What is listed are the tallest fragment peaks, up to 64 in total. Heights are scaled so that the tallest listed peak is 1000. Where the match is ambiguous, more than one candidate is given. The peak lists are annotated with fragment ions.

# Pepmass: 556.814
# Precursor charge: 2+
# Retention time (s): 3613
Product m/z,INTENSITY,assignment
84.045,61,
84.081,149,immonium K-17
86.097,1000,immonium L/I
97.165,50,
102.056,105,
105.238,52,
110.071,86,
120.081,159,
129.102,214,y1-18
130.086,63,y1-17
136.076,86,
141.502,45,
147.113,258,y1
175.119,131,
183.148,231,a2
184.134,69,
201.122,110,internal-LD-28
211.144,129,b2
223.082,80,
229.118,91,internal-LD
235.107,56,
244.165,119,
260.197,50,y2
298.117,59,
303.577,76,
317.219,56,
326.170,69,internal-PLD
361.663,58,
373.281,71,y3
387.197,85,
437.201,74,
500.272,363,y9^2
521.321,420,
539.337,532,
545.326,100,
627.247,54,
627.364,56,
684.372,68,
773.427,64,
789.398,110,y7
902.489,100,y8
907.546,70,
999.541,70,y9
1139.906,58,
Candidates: {"LPLDDADIIK": 0.99}
Elemental formula: C50H85N11O17
Calculated mass: 1111.6125 Da
Intensity explained: 51%
Cleavages seen: 6 of 9
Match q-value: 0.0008
Organism: Bos taurus
Observed mass: 1111.613 Da
Order not shown by the fragments: D4-D7

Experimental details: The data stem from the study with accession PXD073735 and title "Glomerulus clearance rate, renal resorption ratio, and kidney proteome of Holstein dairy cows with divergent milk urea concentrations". The sample was obtained from Bos taurus. Sample conditions: strain: German Holstein; material: kidney cortex and medulla; medium: total mixed ration, 15% crude protein. The peptides come from proteins digested with trypsin. For these measurements the instrument was Q Exactive HF.